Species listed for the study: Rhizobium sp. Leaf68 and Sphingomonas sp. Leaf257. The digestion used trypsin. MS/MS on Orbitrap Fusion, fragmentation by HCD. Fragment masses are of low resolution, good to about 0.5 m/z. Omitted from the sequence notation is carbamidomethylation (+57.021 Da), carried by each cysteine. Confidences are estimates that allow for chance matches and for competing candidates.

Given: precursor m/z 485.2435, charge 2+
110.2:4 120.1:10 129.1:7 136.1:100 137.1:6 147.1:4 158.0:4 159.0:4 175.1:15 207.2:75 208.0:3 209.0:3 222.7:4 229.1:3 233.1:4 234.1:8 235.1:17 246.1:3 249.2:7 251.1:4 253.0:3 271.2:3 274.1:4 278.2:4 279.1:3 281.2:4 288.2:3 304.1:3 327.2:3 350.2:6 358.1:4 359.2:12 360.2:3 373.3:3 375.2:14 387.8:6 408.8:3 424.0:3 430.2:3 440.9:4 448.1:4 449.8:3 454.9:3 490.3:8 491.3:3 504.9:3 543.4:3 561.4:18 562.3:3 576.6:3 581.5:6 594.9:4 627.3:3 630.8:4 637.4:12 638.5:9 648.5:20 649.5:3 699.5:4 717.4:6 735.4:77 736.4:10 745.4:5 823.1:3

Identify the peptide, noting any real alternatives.
* AYSSWSLR (prob. 0.99)

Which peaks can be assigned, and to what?
- 136.1: immonium Y
- 175.1: y1
- 207.2: a2
- 235.1: b2
- 271.2: y2-NH3
- 288.2: y2
- 304.1: b3-H2O
- 359.2: y6-H2O++
- 375.2: y3
- 543.4: y4-H2O
- 561.4: y4
- 562.3: y4 13C
- 648.5: y5
- 649.5: y5 13C
- 717.4: y6-H2O
- 735.4: y6
- 736.4: y6 13C

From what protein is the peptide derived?
Glutathione S-transferase (HKX05_18100, A0A7Y7UR14, Sphingomonas sanguinis), residues 9 to 16 (not unique: other genes encoding it, 6).